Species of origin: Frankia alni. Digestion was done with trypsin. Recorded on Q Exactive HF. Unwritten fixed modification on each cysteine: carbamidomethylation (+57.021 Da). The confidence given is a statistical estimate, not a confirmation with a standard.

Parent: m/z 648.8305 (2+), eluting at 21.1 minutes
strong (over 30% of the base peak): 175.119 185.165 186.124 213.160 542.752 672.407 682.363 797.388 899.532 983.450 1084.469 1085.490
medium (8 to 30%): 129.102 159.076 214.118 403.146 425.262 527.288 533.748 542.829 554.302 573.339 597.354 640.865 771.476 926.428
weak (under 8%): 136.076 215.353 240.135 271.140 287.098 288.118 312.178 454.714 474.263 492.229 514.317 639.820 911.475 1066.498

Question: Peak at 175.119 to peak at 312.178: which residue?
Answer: A gap of 137.059 fits histidine (H), residue mass 137.059.

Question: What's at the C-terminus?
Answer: That is arginine (R).

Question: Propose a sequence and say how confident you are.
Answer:
1) LVTGEDGAELHR, probability 99%

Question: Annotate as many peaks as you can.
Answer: 159.08: TG internal | 175.12: y1 | 185.17: a2 | 213.16: b2 | 288.12: TGE internal | 312.18: y2 | 403.15: TGED internal | 425.26: y3 | 454.71: y8-H2O 2+ | 492.23: y9 2+ | 533.75: y10-H2O 2+ | 542.75: y10 2+ | 554.30: y4 | 639.82: precursor-H2O 2+ | 682.36: y6 | 797.39: y7 | 926.43: y8 | 983.45: y9 | 1066.50: y10-H2O

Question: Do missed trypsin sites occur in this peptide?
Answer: No missed cleavages.